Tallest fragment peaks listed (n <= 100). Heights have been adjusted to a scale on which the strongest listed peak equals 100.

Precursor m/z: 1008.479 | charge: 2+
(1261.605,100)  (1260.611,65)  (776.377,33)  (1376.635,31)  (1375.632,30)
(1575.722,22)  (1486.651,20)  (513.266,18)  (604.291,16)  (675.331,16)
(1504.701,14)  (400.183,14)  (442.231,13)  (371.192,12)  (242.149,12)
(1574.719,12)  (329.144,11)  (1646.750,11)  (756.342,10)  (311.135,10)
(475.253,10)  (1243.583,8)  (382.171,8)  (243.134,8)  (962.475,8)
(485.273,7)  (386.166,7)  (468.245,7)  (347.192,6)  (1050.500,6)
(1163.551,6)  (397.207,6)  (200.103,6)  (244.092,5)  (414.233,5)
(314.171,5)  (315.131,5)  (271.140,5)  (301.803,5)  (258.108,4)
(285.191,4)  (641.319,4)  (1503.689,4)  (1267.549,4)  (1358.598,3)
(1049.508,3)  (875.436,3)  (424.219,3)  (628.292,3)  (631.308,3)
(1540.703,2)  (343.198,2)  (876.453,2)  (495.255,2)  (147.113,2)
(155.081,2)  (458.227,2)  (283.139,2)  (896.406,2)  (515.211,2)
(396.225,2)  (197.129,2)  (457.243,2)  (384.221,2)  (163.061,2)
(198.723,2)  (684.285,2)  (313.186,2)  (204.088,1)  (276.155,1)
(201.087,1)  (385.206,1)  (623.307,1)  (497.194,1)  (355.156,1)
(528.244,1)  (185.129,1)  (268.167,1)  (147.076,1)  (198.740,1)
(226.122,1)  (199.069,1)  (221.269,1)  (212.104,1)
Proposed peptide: GAIEAAQDPNSSVTAEQAEK
Confidence: very strong
Could also be: -
PTMs: none; Formula: C82H134N24O35; Explained intensity: 81%; Cleavages seen: 17 of 19; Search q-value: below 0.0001; Protein: Tricalbin (SMACR_02980, A0A8S8ZX74); Residues: 14-33; Species: Sordaria macrospora; Neutral mass: 2014.943 Da; Specificity: one end was not made by the enzyme
Ions assigned: 147.113 = y1+ | 185.129 = internal AI | 200.103 = internal AQ | 201.087 = internal EA | 212.104 = internal PN | 242.149 = b3+ | 243.134 = internal IE | 244.092 = internal QD | 258.108 = internal EQ | 271.140 = internal AAQ | 276.155 = y2+ | 311.135 = internal AEQ-H2O | 314.171 = internal AIE | 315.131 = internal AQD | 329.144 = internal AEQ | 343.198 = a4+ | 347.192 = y3+ | 371.192 = b4+ | 385.206 = internal AIEA | 386.166 = internal AAQD | 400.183 = internal EAAQ | 414.233 = a5+ | 424.219 = b5-H2O+ | 442.231 = b5+ | 457.243 = y4-H2O+ | 458.227 = y4-NH3+ | 475.253 = y4+ | 485.273 = a6+ | 495.255 = b6-H2O+ | 513.266 = b6+ | 604.291 = y5+ | 623.307 = b7-H2O+ | 641.319 = b7+ | 675.331 = y6+ | 756.342 = b8+ | 776.377 = y7+ | 875.436 = y8+ | 962.475 = y9+ | 1049.508 = y10+ | 1163.551 = y11+ | 1243.583 = y12-NH3+ | 1260.611 = y12+ | 1261.605 = y12+ iso1 | 1358.598 = y13-NH3+ | 1375.632 = y13+ | 1376.635 = y13+ iso1 | 1486.651 = y14-NH3+ | 1503.689 = y14+ | 1574.719 = y15+

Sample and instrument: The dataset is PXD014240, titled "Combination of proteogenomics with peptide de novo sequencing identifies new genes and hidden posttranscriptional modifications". Sample from Sordaria macrospora. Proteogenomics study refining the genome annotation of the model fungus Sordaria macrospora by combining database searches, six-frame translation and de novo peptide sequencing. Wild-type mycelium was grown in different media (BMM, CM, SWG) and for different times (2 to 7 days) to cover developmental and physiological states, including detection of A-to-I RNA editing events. The proteins had been digested by trypsin.